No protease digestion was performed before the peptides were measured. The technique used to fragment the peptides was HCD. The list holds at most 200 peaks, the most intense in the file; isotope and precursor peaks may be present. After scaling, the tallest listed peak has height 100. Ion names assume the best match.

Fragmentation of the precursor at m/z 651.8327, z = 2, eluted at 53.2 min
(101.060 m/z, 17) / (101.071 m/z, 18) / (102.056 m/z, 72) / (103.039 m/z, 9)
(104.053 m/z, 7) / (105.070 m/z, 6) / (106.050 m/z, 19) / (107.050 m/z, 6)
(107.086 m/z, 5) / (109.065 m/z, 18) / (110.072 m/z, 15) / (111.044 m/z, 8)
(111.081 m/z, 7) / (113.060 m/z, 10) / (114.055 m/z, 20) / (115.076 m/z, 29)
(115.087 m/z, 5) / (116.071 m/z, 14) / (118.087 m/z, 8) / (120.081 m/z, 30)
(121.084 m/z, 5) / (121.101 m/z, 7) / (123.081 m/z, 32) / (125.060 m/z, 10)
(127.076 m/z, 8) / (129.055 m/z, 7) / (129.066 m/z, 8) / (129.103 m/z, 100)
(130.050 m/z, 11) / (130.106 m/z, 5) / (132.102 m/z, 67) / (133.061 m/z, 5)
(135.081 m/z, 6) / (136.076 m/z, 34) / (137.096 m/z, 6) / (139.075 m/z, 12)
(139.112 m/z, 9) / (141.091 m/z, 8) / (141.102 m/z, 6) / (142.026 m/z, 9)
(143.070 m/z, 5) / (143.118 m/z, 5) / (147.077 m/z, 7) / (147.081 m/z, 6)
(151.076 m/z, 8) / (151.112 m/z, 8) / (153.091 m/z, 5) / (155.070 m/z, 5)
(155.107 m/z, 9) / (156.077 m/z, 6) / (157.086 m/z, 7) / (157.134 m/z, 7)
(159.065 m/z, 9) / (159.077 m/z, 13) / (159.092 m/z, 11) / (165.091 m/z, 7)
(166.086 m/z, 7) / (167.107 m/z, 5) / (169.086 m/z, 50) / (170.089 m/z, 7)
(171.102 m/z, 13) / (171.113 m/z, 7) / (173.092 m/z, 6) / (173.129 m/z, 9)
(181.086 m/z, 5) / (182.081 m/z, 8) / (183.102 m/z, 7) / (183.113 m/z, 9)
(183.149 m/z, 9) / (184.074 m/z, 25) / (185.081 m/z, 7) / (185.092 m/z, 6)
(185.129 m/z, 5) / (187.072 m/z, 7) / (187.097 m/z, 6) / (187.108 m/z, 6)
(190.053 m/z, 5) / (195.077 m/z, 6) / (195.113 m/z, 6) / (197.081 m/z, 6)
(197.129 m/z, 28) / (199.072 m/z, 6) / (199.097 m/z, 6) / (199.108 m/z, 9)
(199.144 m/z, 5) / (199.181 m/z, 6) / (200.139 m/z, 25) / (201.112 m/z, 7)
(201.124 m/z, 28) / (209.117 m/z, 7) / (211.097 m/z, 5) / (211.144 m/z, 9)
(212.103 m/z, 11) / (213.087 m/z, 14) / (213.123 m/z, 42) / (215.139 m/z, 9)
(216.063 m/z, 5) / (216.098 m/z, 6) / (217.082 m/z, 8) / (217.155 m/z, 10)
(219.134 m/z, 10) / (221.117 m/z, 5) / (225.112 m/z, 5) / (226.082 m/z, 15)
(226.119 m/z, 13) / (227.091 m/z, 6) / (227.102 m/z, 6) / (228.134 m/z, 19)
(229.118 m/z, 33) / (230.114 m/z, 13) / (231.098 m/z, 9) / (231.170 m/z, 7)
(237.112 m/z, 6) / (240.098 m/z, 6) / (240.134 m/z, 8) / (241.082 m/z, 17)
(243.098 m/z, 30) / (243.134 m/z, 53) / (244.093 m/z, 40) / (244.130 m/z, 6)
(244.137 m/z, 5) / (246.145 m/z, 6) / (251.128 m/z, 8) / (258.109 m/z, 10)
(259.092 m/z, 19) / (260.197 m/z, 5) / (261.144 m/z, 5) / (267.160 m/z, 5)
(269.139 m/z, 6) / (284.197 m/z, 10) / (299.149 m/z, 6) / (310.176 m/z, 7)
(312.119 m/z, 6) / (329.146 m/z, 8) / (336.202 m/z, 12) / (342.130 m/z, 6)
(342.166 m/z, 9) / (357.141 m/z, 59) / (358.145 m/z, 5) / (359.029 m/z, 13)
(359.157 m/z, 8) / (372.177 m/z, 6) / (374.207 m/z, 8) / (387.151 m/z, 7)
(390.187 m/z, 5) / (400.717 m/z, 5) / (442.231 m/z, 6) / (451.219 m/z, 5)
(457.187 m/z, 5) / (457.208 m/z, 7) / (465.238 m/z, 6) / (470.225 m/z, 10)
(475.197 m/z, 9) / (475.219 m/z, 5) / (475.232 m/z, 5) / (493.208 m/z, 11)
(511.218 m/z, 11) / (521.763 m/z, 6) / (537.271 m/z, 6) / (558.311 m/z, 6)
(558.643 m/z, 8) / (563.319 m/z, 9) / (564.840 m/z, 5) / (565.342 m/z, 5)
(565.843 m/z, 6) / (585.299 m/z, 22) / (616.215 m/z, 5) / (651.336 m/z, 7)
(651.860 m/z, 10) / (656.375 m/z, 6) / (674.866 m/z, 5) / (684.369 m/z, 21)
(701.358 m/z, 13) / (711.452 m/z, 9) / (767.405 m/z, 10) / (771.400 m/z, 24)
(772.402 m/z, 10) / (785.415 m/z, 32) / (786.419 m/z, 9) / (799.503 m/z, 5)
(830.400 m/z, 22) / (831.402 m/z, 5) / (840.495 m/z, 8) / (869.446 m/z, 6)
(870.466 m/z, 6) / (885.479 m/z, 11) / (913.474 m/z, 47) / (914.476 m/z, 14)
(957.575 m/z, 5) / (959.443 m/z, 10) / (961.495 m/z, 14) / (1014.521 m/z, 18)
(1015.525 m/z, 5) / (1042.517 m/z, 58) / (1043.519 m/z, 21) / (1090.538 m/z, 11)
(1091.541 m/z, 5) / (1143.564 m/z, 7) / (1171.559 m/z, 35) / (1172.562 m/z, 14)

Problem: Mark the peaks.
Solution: immonium Q 101.07, immonium E 102.06, b1 114.06, y1 132.10, a2 185.13, b2-H2O 195.11, b2 213.12, y2-H2O 243.13, y2-H2O isotope 244.14, y2 261.14, b3 342.17, int. TQE 359.16, y3-H2O 372.18, int. QEE 387.15, y3 390.19, b9++ 521.76, b5 585.30, a6 656.38, b6 684.37, b7-H2O 767.41, b7 785.42, b7 isotope 786.42, a8 885.48, b8 913.47, b8 isotope 914.48, y8 961.50, a9 1014.52, a9 isotope 1015.53, b9 1042.52, b9 isotope 1043.52, y9 1090.54, y9 isotope 1091.54, a10 1143.56, b10 1171.56, b10 isotope 1172.56

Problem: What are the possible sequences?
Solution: (ac)-AVESRVTQEEI
Reliability: confident, 99%

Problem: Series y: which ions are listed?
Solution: y1, y2, y3, y8 and y9.

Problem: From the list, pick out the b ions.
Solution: b1, b2, b3, b5, b6, b7, b8, b9 and b10.

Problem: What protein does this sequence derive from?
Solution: Histone deacetylase complex subunit SAP18 (Sap18, O55128), residues 2 to 12 (other genes whose proteins hold it: 1).